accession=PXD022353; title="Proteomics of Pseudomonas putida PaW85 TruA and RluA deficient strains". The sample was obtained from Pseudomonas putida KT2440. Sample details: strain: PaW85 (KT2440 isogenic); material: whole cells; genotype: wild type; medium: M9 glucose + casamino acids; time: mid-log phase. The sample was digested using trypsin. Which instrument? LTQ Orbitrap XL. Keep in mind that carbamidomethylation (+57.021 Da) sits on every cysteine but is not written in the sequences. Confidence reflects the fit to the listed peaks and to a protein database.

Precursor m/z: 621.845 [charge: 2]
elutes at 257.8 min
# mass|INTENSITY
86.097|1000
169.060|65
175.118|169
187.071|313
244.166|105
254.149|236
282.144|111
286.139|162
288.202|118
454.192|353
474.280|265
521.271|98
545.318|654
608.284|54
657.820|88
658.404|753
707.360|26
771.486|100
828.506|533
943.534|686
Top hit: EGIDGLLAWLR, 0.99
PTMs: none
Elemental formula: C57H91N15O16
Matched intensity: 90%
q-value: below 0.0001
From protein: tRNA uridine(34) hydroxylase (trhO, Q88M17)
Species: Pseudomonas putida
Precursor neutral mass: 1241.675 Da
Identified fragments: {"86.10": "Imm-L/I", "169.06": "b2-H2O", "175.12": "y1", "187.07": "b2", "282.14": "b3-H2O", "286.14": "internal-GID", "288.20": "y2", "454.19": "b5-H2O", "474.28": "y3", "545.32": "y4", "658.40": "y5", "771.49": "y6", "828.51": "y7", "943.53": "y8"}